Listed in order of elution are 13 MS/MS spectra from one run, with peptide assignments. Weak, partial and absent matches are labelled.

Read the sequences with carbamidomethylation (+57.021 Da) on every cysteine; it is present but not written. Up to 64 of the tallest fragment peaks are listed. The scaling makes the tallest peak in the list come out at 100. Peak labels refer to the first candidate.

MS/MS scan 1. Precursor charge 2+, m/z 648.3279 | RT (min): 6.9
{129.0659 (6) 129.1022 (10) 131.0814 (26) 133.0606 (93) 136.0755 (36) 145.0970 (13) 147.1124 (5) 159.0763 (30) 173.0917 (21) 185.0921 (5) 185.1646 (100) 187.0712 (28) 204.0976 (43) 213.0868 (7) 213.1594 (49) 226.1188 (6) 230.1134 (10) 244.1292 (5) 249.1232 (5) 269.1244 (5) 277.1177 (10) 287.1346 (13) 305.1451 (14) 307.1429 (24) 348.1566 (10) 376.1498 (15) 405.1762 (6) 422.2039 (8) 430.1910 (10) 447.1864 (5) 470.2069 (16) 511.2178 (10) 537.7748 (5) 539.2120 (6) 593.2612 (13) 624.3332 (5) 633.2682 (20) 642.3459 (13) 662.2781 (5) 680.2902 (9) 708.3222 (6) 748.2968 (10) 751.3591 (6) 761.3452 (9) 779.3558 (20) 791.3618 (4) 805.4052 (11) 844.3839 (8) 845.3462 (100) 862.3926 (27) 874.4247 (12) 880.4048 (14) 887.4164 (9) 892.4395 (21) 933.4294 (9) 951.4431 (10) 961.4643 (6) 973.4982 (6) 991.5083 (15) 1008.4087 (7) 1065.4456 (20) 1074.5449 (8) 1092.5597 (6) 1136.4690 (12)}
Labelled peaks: -
Possible peptides: no confident match

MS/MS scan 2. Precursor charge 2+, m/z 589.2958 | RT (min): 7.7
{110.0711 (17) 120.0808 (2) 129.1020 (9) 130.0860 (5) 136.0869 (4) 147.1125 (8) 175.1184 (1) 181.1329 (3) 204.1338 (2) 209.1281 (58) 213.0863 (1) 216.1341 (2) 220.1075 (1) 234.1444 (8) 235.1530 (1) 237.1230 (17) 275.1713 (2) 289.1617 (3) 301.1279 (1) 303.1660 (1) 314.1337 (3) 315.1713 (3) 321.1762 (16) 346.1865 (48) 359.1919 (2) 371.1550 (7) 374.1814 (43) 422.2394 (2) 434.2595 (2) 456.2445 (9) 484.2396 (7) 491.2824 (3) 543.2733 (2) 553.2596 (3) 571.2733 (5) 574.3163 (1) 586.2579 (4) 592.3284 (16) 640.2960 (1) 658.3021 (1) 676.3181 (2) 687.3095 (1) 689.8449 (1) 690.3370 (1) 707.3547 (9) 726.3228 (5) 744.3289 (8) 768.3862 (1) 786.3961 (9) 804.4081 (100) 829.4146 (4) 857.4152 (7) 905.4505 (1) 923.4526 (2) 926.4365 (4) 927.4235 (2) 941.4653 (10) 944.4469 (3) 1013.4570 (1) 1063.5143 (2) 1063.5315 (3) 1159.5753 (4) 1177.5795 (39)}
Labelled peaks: -
Possible peptides: none found

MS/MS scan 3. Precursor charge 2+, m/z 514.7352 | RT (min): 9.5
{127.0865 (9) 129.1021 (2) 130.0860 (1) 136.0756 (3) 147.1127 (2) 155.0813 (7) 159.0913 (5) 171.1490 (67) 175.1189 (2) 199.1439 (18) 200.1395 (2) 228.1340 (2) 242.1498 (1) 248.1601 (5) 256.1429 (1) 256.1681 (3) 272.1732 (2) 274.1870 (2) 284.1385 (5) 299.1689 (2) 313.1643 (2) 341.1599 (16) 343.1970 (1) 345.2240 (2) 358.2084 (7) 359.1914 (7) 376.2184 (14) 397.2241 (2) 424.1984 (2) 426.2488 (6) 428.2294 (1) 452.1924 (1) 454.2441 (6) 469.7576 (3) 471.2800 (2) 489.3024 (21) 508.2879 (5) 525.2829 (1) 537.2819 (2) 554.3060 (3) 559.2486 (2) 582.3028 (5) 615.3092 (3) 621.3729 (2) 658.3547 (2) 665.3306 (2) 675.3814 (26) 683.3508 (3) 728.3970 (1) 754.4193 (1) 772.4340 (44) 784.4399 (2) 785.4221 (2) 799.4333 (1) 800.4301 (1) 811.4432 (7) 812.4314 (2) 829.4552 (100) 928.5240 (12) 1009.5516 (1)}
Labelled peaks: -
Possible peptides: none found

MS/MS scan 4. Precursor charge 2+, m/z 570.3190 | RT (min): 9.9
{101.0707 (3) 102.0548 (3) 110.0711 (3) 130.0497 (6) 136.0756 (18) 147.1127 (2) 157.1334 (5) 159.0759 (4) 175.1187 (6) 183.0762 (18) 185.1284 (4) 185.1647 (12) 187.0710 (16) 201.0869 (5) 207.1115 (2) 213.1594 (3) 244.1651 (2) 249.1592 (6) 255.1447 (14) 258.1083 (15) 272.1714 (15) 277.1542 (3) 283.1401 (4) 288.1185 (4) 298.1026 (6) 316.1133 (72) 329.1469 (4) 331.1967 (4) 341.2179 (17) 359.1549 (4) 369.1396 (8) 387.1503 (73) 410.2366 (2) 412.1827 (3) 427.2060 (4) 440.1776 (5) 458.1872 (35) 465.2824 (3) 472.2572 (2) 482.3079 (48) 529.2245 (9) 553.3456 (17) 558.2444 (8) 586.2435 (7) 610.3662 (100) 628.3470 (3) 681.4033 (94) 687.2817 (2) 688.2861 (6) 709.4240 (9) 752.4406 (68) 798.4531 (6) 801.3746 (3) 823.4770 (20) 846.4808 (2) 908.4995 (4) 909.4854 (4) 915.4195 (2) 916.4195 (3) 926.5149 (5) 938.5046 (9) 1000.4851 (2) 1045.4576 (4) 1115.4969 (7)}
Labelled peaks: -
Possible peptides: no peptide assigned
Seems to contain ions of: IVQGLGVMPPK, charge 2, m/z 569.84; its peaks: y1 147.1127, b2 213.1594, y2 244.1651, b3 341.2179, y4 472.2572, y6 628.3470, b8 798.4531, y9 926.5149

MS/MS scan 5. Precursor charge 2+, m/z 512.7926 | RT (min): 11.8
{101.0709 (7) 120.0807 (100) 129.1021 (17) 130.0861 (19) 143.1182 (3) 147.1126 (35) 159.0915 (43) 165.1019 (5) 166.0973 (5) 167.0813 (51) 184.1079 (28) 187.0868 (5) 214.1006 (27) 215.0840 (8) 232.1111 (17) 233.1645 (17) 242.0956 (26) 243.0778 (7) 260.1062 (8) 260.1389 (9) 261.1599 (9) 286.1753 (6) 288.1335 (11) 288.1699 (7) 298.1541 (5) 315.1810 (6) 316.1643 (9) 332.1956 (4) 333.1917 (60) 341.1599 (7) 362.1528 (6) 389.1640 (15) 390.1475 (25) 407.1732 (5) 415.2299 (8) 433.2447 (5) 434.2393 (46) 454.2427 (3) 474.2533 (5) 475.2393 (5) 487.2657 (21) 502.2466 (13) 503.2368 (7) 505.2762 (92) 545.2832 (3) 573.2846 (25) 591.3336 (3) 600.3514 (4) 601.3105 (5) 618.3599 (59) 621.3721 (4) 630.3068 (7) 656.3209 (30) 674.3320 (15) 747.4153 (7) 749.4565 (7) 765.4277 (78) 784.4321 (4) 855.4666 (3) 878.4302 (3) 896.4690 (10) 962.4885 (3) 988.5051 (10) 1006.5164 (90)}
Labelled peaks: -
Possible peptides: no confident match

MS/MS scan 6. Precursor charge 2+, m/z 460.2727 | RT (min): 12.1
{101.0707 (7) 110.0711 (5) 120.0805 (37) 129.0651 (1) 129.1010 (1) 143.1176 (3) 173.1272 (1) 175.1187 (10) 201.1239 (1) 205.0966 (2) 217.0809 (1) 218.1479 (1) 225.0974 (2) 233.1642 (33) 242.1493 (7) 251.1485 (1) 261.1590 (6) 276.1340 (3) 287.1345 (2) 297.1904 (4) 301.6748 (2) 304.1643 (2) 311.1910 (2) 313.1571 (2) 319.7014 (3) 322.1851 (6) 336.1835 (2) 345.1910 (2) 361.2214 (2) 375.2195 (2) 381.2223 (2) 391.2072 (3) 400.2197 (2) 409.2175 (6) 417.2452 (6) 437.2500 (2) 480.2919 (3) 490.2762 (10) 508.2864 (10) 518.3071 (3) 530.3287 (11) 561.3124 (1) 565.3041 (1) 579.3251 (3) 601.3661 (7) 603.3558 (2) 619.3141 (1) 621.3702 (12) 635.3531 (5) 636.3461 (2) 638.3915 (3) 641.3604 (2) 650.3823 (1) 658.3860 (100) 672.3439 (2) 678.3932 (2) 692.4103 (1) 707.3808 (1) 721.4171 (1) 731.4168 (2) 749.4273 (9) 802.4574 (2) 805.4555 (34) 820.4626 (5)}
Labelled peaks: -
Possible peptides: unknown

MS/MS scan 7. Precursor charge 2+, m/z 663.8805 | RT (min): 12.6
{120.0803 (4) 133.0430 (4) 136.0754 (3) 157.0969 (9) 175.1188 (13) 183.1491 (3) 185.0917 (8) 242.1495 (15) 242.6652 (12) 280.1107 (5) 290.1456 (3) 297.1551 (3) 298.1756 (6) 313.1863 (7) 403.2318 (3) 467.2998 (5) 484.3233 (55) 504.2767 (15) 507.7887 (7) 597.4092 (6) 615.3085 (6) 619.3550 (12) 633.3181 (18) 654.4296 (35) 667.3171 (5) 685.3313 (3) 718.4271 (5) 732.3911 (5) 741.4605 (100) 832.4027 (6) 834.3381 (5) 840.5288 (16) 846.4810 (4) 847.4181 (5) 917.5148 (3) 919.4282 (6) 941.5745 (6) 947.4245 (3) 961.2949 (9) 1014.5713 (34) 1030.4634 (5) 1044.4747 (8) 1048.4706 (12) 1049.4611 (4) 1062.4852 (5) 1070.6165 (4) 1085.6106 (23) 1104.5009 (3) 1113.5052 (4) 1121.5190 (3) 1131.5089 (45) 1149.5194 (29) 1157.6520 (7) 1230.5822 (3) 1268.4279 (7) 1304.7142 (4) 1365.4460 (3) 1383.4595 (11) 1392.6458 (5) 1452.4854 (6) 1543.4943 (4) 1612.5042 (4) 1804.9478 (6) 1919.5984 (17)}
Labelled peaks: -
Possible peptides: not identified

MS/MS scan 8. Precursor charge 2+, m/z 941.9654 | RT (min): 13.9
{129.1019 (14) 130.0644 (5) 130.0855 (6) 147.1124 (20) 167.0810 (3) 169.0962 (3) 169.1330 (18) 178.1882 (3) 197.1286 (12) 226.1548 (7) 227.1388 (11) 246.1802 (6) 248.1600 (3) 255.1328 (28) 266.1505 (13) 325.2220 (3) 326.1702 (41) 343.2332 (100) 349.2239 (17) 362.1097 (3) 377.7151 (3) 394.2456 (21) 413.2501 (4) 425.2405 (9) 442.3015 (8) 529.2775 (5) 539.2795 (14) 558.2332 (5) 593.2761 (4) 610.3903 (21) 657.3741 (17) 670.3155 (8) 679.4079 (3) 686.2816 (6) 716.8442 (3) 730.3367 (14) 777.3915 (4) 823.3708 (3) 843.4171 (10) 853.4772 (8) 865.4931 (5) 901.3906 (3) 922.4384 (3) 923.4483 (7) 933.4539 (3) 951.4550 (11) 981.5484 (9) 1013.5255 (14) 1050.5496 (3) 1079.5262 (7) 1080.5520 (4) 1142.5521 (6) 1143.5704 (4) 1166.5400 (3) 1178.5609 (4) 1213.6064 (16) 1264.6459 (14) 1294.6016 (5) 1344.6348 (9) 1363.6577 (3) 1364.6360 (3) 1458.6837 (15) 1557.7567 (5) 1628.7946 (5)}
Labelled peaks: -
Possible peptides: unassigned

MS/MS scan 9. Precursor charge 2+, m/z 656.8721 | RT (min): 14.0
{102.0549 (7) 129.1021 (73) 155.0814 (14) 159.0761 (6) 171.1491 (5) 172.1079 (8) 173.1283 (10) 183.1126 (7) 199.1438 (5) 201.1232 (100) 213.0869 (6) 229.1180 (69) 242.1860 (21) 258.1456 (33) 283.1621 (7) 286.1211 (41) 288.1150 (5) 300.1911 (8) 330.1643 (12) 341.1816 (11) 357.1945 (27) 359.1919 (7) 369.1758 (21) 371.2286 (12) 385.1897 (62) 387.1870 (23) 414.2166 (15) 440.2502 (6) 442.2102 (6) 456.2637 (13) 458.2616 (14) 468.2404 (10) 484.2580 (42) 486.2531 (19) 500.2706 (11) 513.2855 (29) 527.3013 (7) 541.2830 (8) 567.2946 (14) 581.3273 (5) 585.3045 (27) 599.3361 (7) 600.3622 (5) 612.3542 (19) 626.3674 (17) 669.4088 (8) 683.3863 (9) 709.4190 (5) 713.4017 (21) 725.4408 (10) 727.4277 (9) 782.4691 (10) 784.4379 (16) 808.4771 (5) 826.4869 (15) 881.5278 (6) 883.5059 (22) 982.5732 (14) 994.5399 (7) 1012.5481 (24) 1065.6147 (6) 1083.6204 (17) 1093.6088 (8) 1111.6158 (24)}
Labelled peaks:
1012.5481  y8
585.3045  b5
713.4017  b6 +K
826.4869  b7 +I
129.1021  y1-H2O
258.1456  y2-NH3
994.5399  y8-H2O
567.2946  b5-H2O
808.4771  b7-H2O
Possible peptides:
#1 KTAHFKIDPQK 40%
#2 something else 60%

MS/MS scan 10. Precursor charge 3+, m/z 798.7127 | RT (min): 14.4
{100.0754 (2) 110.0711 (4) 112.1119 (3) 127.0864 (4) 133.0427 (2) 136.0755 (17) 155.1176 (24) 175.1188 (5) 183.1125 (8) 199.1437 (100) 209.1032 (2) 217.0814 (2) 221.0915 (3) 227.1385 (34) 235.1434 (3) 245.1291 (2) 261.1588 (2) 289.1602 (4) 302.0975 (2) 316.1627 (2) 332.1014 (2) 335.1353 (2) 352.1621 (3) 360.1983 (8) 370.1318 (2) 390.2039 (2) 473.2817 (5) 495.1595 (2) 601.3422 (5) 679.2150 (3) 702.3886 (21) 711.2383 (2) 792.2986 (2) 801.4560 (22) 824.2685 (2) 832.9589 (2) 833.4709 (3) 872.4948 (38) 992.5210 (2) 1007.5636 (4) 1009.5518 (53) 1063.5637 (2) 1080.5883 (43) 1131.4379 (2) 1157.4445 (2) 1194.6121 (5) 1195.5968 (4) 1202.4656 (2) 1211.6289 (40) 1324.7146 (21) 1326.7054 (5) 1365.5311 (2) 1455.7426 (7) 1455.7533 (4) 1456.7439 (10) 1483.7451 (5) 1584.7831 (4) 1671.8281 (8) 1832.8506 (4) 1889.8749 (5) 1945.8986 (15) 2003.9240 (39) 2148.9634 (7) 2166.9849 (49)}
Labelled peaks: -
Possible peptides: unassigned

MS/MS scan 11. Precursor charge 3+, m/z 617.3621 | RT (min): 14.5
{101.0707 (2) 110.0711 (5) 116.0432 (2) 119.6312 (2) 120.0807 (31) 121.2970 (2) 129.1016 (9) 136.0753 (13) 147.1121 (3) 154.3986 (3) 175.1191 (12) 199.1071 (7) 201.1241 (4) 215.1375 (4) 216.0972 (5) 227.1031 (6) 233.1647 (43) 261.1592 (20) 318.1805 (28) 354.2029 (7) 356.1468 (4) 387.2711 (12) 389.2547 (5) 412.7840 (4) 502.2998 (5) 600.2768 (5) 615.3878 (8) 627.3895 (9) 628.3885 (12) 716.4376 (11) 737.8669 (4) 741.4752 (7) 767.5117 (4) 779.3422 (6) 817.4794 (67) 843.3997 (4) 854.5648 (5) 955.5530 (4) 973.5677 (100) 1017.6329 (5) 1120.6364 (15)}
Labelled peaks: -
Possible peptides: none found

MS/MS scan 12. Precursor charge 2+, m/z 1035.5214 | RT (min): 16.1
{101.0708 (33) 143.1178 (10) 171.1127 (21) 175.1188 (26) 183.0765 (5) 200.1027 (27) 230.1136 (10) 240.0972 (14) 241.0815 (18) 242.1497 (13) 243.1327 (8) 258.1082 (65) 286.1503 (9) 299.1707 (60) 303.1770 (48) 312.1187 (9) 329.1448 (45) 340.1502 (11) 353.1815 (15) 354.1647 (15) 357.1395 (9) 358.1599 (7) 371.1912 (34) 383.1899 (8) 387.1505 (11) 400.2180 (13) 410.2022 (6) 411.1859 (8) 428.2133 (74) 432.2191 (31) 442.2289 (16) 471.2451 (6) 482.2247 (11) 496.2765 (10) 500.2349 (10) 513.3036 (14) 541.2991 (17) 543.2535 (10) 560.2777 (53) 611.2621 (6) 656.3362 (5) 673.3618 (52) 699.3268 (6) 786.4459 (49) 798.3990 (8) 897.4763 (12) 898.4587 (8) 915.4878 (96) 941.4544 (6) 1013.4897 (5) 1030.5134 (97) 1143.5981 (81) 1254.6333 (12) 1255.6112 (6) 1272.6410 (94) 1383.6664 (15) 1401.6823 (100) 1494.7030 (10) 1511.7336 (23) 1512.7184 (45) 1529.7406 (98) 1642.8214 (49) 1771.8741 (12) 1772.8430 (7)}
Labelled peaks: -
Possible peptides: unassigned

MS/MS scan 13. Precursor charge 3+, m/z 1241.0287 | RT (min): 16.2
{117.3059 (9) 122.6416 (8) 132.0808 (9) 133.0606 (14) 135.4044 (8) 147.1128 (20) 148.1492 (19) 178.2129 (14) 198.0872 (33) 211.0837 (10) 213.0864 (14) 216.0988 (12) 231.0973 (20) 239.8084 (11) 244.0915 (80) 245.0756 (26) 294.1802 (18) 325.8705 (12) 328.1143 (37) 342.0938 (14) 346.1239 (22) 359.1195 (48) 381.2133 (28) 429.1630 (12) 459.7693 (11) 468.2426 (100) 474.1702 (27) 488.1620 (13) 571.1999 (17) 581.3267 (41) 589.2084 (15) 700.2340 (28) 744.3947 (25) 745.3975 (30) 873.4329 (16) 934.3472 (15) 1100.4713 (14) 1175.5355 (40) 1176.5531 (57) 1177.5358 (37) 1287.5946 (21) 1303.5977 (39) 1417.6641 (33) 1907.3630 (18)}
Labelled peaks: -
Possible peptides: unassigned

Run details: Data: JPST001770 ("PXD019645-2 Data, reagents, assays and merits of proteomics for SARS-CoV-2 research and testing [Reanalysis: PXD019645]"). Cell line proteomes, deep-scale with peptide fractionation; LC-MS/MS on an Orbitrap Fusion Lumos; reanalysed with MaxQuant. Cleaved with trypsin. The instrument in this experiment was Orbitrap Fusion Lumos.